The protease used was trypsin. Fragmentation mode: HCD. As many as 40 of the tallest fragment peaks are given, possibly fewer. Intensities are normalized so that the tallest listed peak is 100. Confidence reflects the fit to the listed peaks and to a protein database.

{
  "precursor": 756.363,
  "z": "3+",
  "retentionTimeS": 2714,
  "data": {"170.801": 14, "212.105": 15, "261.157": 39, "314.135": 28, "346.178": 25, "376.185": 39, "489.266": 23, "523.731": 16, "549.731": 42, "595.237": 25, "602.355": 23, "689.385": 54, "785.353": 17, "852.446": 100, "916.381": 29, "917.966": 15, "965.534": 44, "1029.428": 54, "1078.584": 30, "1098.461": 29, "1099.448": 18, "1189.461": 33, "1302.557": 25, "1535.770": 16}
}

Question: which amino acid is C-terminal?
Lysine, i.e. K.

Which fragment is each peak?
852.446 [y7], 689.385 [y6], 1029.428 [b9], 965.534 [y8], 376.185 [y3], 261.157 [y2], 1189.461 [b10], 595.237 [b10++], 1302.557 [b11], 489.266 [y4], 602.355 [y5]

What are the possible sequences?
DEGLHTDFNC(cam)LIYSLLDNK 0.99

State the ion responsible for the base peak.
m/z 852.446 = y7; the last 7 residues (YSLLDNK), charge 1+.

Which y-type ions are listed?
y2, y3, y4, y5, y6, y7 and y8.

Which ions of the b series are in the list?
b9, b10 and b11.